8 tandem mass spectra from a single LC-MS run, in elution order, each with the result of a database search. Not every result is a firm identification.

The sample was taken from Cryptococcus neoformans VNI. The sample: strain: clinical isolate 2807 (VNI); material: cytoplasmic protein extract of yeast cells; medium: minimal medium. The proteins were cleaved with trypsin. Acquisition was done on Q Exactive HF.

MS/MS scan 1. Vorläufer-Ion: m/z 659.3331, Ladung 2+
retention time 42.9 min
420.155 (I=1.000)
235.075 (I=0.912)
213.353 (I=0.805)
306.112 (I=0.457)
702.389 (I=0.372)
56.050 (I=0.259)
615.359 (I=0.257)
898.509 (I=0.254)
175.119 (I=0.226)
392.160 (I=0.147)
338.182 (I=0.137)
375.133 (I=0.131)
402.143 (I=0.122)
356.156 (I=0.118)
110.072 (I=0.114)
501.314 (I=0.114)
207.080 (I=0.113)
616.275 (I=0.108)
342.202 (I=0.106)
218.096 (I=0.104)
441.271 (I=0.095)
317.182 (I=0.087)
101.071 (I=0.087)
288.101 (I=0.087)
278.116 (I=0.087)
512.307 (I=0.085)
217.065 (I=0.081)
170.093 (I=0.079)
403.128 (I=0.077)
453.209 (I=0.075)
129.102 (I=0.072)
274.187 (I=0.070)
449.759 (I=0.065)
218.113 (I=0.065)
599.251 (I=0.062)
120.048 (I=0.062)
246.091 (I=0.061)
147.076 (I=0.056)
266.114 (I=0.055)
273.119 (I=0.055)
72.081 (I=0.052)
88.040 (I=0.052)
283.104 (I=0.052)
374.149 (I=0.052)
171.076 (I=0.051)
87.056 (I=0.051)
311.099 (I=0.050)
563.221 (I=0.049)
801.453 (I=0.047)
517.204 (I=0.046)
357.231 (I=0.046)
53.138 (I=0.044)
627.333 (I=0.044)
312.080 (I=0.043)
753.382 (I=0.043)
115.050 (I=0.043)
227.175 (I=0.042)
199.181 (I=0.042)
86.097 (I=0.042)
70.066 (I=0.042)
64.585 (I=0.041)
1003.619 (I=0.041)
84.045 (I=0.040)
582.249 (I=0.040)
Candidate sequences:
  M[Oxidation]SANPVSNGGLVR	very strong
Backbone bonds with an ion: 9 of 12; Taxon: Cryptococcus neoformans; Stretches of unproven order: M1-S2, G9-L11
Assignments: 175.119 [y1], 274.187 [y2], 501.314 [y5], 615.359 [y6], 702.389 [y7], 801.453 [y8], 898.509 [y9], 449.759 [y9^2+], 235.075 [b2], 306.112 [b3], 420.155 [b4], 517.204 [b5], 616.275 [b6], 171.076 [b2-64], 217.065 [b2-18], 288.101 [b3-18], 356.156 [b4-64], 402.143 [b4-18], 403.128 [b4-17], 453.209 [b5-64], 599.251 [b6-17], 120.048 [a1], 207.080 [a2], 278.116 [a3], 392.160 [a4], 627.333 [prec-64^2+], 115.050 [internal-GG], 273.119 [internal-SAN], 70.066 [Imm-P], 72.081 [Imm-V], 86.097 [Imm-L/I], 87.056 [Imm-N]

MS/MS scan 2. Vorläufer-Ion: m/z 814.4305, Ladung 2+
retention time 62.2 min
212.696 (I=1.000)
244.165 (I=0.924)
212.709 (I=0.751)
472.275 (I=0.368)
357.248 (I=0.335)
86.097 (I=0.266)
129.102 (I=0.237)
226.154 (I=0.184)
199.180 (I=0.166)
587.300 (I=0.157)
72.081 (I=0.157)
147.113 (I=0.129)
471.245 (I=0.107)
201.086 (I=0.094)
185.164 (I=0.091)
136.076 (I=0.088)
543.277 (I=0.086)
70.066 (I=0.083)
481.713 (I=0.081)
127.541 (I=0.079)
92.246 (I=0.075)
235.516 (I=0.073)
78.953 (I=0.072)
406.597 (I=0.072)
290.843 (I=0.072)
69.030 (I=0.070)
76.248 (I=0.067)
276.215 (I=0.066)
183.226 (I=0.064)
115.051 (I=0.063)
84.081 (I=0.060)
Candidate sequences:
  LLDELNKSQDDLPK	strong
Backbone bonds with an ion: 6 of 13; Taxon: Cryptococcus neoformans; Stretches of unproven order: L1-E4, L5-Q9
Assignments: 147.113 [y1], 244.165 [y2], 357.248 [y3], 472.275 [y4], 587.300 [y5], 471.245 [b4], 129.102 [y1-18], 226.154 [y2-18], 199.180 [a2], 70.066 [Imm-P], 84.081 [Imm-K-17], 86.097 [Imm-L/I]

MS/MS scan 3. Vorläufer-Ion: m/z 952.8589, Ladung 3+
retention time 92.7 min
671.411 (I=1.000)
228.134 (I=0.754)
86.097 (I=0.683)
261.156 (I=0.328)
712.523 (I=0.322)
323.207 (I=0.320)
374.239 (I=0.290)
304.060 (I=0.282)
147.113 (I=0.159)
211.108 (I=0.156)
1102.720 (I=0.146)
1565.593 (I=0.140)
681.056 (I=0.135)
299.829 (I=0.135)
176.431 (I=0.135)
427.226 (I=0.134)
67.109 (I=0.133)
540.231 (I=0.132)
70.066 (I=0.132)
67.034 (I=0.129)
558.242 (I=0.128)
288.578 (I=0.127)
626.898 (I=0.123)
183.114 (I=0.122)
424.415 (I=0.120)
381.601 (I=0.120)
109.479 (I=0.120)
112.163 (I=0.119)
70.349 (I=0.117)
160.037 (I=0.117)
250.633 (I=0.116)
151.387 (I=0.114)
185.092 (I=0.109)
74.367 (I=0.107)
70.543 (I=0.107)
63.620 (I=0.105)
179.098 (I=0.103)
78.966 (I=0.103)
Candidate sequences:
  INPPKPEQVRPYEVLPNVDPSILNK	weak
Assignments: 147.113 [y1], 261.156 [y2], 374.239 [y3], 671.411 [y6], 228.134 [b2], 211.108 [b2-17], 185.092 [internal-PS], 323.207 [internal-PPK], 70.066 [Imm-P], 86.097 [Imm-L/I]

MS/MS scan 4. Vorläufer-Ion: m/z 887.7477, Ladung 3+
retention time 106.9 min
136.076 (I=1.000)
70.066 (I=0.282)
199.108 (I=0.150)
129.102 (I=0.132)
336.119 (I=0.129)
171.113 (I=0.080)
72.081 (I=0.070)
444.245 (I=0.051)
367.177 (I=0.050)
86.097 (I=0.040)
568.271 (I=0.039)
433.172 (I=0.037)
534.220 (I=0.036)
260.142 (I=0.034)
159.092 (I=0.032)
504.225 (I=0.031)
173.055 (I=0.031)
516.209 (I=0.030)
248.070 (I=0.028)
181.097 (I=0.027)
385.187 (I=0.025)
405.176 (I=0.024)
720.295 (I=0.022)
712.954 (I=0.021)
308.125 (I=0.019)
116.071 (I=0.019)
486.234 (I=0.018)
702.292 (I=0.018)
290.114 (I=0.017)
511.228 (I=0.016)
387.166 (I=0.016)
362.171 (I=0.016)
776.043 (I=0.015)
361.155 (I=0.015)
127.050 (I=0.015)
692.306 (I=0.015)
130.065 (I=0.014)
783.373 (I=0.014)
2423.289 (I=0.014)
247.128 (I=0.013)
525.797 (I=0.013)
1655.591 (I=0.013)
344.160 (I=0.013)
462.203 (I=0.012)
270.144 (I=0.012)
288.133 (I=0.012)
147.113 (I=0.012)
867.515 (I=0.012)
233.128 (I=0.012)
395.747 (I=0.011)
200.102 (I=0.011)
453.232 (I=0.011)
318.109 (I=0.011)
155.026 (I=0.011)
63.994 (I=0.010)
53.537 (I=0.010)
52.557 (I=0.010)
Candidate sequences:
  GDYPTWTLYAQVMKPEEAENYR	strong
Backbone bonds with an ion: 7 of 21; Taxon: Cryptococcus neoformans; Stretches of unproven order: G1-D2, T7-M13, P15-R22
Assignments: 504.225 [y8^2+], 568.271 [y9^2+], 776.043 [y19^3+], 173.055 [b2], 336.119 [b3], 433.172 [b4], 534.220 [b5], 720.295 [b6], 318.109 [b3-18], 516.209 [b5-18], 702.292 [b6-18], 308.125 [a3], 405.176 [a4], 692.306 [a6], 171.113 [internal-PT-28], 181.097 [internal-PT-18], 199.108 [internal-PT], 200.102 [internal-AQ], 260.142 [internal-MK], 288.133 [internal-TW], 344.160 [internal-YPT-18], 362.171 [internal-YPT], 367.177 [internal-PTW-18], 385.187 [internal-PTW], 486.234 [internal-PTWT], 70.066 [Imm-P], 72.081 [Imm-V], 86.097 [Imm-L/I], 136.076 [Imm-Y], 159.092 [Imm-W]

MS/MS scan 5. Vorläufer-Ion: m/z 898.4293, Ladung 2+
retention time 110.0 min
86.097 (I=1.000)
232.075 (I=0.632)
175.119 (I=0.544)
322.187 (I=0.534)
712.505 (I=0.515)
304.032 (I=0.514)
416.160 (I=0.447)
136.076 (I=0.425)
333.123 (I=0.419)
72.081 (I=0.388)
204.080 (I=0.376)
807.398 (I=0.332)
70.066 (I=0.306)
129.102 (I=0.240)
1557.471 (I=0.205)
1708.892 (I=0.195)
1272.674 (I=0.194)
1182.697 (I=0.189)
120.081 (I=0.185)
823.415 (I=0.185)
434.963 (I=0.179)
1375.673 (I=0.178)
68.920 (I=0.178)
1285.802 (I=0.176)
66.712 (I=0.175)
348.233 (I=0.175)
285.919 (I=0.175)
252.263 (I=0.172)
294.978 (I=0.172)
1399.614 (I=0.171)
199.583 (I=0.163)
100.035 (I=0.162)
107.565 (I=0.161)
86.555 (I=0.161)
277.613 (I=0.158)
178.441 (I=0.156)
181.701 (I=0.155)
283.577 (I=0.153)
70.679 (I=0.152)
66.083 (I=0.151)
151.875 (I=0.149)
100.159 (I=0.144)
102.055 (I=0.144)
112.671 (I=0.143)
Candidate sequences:
  C[Carbamidomethyl]ATTQQWLEDQLFR	strong
Backbone bonds with an ion: 5 of 13; Taxon: Cryptococcus neoformans; Stretches of unproven order: C1-A2, T4-L8, E9-L12
Assignments: 175.119 [y1], 322.187 [y2], 807.398 [y6], 232.075 [b2], 333.123 [b3], 416.160 [b4-18], 204.080 [a2], 86.097 [Imm-L/I], 102.055 [Imm-E], 120.081 [Imm-F]

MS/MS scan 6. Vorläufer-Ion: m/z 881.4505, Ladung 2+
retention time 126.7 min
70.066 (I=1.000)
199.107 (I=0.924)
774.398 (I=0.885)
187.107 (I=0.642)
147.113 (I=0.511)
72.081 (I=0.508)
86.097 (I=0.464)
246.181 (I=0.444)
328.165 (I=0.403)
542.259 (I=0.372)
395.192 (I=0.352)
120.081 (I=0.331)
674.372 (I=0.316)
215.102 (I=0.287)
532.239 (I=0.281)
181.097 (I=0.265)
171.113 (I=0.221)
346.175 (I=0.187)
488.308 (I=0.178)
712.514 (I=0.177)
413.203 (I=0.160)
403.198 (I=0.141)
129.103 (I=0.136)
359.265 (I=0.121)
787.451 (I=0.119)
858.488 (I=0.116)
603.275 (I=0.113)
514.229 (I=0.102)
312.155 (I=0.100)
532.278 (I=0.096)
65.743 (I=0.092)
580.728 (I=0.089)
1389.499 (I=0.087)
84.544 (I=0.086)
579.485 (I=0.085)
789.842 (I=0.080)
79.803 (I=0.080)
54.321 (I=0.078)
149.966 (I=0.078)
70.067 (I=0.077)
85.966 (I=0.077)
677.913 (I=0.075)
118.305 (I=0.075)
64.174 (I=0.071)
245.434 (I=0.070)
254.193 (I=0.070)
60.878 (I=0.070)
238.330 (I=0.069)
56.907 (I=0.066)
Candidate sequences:
  DVPTFGEASAIADEIVK	very strong
Backbone bonds with an ion: 10 of 16; Taxon: Cryptococcus neoformans; Stretches of unproven order: D1-V2, F5-S9, A12-D13
Assignments: 147.113 [y1], 246.181 [y2], 359.265 [y3], 488.308 [y4], 674.372 [y6], 787.451 [y7], 858.488 [y8], 774.398 [y15^2+], 215.102 [b2], 312.155 [b3], 413.203 [b4], 129.103 [y1-18], 395.192 [b4-18], 542.259 [b5-18], 187.107 [a2], 171.113 [internal-PT-28], 181.097 [internal-PT-18], 199.107 [internal-PT], 328.165 [internal-PTF-18], 346.175 [internal-PTF], 403.198 [internal-PTFG], 532.239 [internal-PTFGE], 603.275 [internal-PTFGEA], 70.066 [Imm-P], 72.081 [Imm-V], 86.097 [Imm-L/I], 120.081 [Imm-F]

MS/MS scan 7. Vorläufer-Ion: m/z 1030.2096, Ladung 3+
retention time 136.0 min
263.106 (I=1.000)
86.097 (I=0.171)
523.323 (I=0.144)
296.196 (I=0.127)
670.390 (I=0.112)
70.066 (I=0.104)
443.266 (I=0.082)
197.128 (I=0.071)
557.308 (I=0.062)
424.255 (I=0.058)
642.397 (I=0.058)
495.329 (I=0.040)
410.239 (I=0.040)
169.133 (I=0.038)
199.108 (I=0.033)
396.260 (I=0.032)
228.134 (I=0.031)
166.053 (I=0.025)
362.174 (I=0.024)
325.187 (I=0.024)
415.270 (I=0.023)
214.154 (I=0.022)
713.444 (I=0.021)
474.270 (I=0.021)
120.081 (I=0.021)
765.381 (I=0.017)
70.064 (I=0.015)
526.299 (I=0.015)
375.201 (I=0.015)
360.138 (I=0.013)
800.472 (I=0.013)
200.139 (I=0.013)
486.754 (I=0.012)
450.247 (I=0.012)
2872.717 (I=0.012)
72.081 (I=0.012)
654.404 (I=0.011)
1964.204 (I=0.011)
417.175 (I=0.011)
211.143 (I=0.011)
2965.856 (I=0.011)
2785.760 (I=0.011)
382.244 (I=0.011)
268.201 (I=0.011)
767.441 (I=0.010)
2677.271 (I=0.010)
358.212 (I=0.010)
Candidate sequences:
  GGIPVVFPIFGPPPPSPPEYASLGQHGFAR	strong
Backbone bonds with an ion: 9 of 29; Taxon: Cryptococcus neoformans; Stretches of unproven order: G1-I3, I9-S16, P17-A21, S22-H26, G27-R30
Assignments: 450.247 [y4], 486.754 [y9^2+], 765.381 [y14^2+], 228.134 [b3], 325.187 [b4], 424.255 [b5], 523.323 [b6], 670.390 [b7], 767.441 [b8], 200.139 [a3], 396.260 [a5], 495.329 [a6], 642.397 [a7], 296.196 [internal-PVV], 358.212 [internal-FPI], 443.266 [internal-PVVF], 70.066 [Imm-P], 72.081 [Imm-V], 86.097 [Imm-L/I], 120.081 [Imm-F]

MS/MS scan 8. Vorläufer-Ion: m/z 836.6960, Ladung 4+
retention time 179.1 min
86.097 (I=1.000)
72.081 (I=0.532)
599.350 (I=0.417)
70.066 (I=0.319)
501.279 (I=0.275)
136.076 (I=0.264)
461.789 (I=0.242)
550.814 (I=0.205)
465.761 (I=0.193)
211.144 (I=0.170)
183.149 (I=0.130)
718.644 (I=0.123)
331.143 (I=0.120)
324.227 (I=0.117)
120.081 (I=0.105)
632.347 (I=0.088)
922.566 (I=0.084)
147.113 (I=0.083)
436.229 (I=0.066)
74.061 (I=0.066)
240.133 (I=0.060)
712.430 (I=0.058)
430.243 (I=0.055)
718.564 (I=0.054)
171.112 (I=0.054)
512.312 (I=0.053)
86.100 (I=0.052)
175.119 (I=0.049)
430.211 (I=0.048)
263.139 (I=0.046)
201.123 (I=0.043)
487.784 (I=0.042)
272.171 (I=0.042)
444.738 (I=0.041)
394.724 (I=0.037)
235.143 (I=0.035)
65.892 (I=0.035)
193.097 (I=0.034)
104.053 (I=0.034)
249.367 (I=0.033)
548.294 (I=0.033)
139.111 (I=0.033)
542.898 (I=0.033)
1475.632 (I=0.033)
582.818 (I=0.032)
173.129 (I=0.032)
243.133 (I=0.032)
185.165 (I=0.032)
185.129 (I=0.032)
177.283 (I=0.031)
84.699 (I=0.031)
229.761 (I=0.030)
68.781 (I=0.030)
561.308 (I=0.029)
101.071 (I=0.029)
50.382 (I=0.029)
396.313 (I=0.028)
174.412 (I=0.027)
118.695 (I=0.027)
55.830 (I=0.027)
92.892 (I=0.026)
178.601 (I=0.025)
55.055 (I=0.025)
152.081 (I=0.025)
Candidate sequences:
  LGHQPAALAAAVYAYAC[Carbamidomethyl]NIHDLTPILPVVER	strong
Backbone bonds with an ion: 13 of 30; Taxon: Cryptococcus neoformans; Stretches of unproven order: L1-G2, H3-Q4, P5-L8, A14-L22, P24-I25, P27-E30
Assignments: 175.119 [y1], 599.350 [y5], 712.430 [y6], 922.566 [y8], 461.789 [y8^2+], 512.312 [y9^2+], 171.112 [b2], 436.229 [b4], 394.724 [b8^2+], 430.243 [b9^2+], 465.761 [b10^2+], 501.279 [b11^2+], 550.814 [b12^2+], 632.347 [b13^2+], 183.149 [internal-PI-28], 185.129 [internal-AL], 211.144 [internal-PI], 235.143 [internal-VY-28], 240.133 [internal-PAA], 263.139 [internal-VY], 324.227 [internal-PIL], 70.066 [Imm-P], 72.081 [Imm-V], 74.061 [Imm-T], 86.097 [Imm-L/I], 101.071 [Imm-Q], 136.076 [Imm-Y]